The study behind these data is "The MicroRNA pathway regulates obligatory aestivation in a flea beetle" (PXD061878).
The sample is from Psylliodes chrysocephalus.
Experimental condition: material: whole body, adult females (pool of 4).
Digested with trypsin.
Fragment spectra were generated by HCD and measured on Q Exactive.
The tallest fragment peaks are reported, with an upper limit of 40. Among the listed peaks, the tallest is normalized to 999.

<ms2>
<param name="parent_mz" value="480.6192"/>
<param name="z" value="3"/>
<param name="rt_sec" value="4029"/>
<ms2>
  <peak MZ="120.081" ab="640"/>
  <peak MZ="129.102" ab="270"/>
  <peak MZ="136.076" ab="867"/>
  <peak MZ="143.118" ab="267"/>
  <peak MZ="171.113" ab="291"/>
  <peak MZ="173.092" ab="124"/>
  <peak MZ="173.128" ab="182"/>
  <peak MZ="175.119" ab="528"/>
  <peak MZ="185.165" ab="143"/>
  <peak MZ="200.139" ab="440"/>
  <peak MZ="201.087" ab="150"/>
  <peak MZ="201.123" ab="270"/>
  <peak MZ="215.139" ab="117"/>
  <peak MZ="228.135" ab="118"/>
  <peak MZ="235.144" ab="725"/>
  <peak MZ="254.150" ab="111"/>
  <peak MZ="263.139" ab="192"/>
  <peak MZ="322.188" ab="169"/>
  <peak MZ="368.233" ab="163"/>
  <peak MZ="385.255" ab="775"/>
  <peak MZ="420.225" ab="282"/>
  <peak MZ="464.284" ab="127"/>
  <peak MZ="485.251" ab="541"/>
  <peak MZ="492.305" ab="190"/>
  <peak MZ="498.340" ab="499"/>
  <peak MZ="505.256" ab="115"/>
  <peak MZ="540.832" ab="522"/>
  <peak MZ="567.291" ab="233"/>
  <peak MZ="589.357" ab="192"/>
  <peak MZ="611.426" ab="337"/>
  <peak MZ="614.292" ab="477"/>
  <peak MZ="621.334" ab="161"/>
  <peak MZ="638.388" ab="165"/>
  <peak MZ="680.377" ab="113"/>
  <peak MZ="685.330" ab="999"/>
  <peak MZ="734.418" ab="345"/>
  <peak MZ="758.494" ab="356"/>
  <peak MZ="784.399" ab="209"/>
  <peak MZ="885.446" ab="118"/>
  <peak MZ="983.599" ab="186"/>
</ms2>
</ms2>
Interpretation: VYPPPQFIIPLR, 99%
PTMs: none | Precursor mass error: +1.5 ppm | Cleavages seen: 8 of 11 | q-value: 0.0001 | Organism: Psylliodes chrysocephalus | Measured neutral mass: 1438.836 Da | Stretches of unproven order: V1-Y2, P5-Q6, P10-L11
Fragment matches: 136.076 is Imm-Y, 385.255 is y3, 235.144 is a2, 120.081 is Imm-F, 175.119 is y1, 540.832 is y9++, 498.340 is y4, 758.494 is y6, 611.426 is y5, 420.225 is PPPQ internal, 567.291 is PPPQF internal, 263.139 is b2, 589.357 is y10++, 492.305 is y8++, 983.599 is y8, 368.233 is y3-NH3, 680.377 is PPPQFI internal
Further peaks fit a co-eluting peptide: VALTGLTVAEYFR (3+), giving 171.113 is b2, 322.188 is y2, 485.251 is y3, 614.292 is y4, 685.330 is y5, 784.399 is y6, 885.446 is y7